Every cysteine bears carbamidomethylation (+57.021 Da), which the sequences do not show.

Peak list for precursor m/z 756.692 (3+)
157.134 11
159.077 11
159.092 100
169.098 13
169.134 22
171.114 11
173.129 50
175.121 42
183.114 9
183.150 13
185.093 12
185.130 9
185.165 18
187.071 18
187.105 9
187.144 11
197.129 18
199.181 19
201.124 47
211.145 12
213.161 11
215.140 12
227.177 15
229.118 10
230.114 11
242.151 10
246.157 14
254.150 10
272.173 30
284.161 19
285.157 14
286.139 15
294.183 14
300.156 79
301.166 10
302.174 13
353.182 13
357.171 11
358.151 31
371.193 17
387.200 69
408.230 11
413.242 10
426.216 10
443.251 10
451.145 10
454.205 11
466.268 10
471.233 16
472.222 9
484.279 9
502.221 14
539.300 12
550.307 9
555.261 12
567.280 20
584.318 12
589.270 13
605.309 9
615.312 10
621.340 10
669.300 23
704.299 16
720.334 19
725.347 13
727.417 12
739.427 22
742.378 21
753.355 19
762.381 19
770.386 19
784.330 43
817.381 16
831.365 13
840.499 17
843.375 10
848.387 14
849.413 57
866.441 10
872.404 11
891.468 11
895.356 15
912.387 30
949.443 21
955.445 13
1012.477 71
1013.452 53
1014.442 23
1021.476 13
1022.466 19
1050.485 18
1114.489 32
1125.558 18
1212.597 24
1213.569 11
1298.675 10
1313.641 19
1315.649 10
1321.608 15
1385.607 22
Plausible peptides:
* ADILGNWIGDVTTQDNM(ox)NFK, 0.99
Modifications: oxidation on M17 | Formula: C98H150N26O34S | Intensity explained: 38% | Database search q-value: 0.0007 | Precursor neutral mass: 2267.054 Da | Residues the ladder does not order: A1-D2, G5-W7, G9-D10, F19-K20
Marked peaks: y2 = 294.183 | y3 = 408.230 | y4 = 555.261 | y5 = 669.300 | y6 = 784.330 | y7 = 912.387 | y8 = 1013.452 | y9 = 1114.489 | y10 = 1213.569 | y12 = 1385.607 | b2 = 187.071 | b3 = 300.156 | b4 = 413.242 | b7 = 770.386 | y5-CH4SO = 605.309 | y6-CH4SO = 720.334 | y7-CH4SO = 848.387 | y7-NH3 = 895.356 | y8-CH4SO = 949.443 | y9-CH4SO = 1050.485 | y12-CH4SO = 1321.608 | b6-NH3 = 567.280 | b7-NH3 = 753.355 | b8-NH3 = 866.441 | a2 = 159.077 | internal LGN = 285.157 | internal IGD = 286.139 | internal GNW = 358.151 | internal LGNW = 471.233 | internal WIGD = 472.222 | W immonium = 159.092
Likely also present: SLTSLYSFIDPDR (2+, m/z 757.38): y1 = 175.121 | b2 = 201.124 | b3 = 302.174 | y3 = 387.200 | y5 = 615.312 | y6 = 762.381 | y7 = 849.413 | y8 = 1012.477 | y9 = 1125.558 | y10 = 1212.597 | y11 = 1313.641

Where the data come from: The sample was prepared from Bombyx mori. Experimental condition: material: whole animal; time: pupa, day 3 post-pupation; stage: pupa. Protease for the digest: trypsin. Precursors were fragmented using HCD; instrument: Orbitrap Exploris 480.